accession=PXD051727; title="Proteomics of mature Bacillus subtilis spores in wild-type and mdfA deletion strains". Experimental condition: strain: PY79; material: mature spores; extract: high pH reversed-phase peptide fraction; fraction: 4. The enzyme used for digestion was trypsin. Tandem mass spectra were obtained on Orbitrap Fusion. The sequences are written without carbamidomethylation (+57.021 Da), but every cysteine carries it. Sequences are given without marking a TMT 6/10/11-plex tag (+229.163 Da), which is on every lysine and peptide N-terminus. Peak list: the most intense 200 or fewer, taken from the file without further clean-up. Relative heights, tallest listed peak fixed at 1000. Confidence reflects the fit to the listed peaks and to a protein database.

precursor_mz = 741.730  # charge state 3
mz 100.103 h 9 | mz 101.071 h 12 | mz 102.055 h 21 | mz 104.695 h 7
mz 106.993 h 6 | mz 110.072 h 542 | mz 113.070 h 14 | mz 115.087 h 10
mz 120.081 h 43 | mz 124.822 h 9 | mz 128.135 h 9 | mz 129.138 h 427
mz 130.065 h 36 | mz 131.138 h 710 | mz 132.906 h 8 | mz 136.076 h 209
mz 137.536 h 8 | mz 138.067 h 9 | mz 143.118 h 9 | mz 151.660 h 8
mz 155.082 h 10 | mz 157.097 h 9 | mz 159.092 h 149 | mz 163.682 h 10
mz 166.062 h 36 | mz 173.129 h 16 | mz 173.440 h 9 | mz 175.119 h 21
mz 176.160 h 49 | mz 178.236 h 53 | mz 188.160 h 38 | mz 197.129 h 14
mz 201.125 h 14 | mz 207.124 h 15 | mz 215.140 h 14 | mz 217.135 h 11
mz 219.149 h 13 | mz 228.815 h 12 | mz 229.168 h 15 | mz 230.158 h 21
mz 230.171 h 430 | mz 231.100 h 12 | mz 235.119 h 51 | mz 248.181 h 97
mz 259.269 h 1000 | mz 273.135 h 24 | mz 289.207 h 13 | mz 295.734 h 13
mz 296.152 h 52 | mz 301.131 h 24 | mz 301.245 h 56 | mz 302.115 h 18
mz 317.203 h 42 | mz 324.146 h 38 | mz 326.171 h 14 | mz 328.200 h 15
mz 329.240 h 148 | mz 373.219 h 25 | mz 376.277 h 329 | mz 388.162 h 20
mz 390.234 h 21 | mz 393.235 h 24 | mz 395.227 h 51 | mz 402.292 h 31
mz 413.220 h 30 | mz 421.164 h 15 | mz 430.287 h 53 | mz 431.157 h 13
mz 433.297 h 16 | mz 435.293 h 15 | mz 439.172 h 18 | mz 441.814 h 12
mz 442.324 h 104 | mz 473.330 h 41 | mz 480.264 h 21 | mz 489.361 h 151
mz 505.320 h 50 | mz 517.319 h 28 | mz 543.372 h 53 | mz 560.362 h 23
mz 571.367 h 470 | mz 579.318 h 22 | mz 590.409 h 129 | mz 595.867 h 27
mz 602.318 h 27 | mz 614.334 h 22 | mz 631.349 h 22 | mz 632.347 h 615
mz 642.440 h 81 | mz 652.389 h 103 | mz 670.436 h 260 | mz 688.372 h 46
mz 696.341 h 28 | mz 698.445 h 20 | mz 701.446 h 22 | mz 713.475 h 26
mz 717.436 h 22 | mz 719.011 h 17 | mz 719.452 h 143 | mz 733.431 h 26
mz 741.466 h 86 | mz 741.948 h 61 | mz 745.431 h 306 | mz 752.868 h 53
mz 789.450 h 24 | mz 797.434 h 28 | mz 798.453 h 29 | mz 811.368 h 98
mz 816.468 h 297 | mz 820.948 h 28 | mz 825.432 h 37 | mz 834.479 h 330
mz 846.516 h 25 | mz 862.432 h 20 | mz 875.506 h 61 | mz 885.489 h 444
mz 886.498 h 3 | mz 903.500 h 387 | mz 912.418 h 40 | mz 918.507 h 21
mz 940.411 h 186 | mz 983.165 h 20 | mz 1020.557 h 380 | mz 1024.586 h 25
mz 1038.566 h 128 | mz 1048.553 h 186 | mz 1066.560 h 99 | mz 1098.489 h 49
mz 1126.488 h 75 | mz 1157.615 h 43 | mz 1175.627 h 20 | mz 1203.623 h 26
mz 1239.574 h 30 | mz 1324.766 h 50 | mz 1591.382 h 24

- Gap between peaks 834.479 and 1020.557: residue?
  The peaks are 186.078 apart, matching tryptophan (W) with residue mass 186.079.

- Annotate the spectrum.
  y1 376.277 | y2 489.361 | y3 590.409 | y4 719.452 | y5 834.479 | y6 1020.557 | y7 1157.615 | y7²⁺ 579.318 | b1 317.203 | b2 430.287 | b3 517.319 | b4 632.347 | b5 745.431 | b6 816.468 | b7 903.500 | b8 1066.560 | b9 1203.623 | b9²⁺ 602.318 | b11²⁺ 752.868 | y4-H2O 701.446 | b4-H2O 614.334 | b6-H2O 798.453 | b7-H2O 885.489 | b8-H2O 1048.553 | a1 289.207 | a2 402.292 | a5 717.436 | a7 875.506 | a8 1038.566 | a9 1175.627 | internal LS-CO 173.129 | internal TL-H2O 197.129 | internal LS 201.125 | internal TL 215.140 | internal ET 231.100 | internal YH-CO 273.135 | internal HW-CO 296.152 | internal YH 301.131 | internal WD 302.115 | internal HW 324.146 | internal SYH 388.162 | internal WDE 431.157 | internal HWD 439.172 | immonium E 102.055 | immonium H 110.072 | immonium Y 136.076 | immonium W 159.092 | tag ion 230.171 | reporter 128.135 | reporter 129.138 | reporter 131.138

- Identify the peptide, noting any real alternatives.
  SLSDIASYHWDETLK
Chance of being right: 0.99
Close rivals: none in contention
Apparently also in the isolation window: YSTDDEWLVPHFEK [z=3] - b2 480.264 | y2 505.320 | y3 652.389 | b4 696.341 | y4 789.450 | b5 811.368 | y5 886.498 | b6 940.411 | b7 1126.488 | b8 1239.574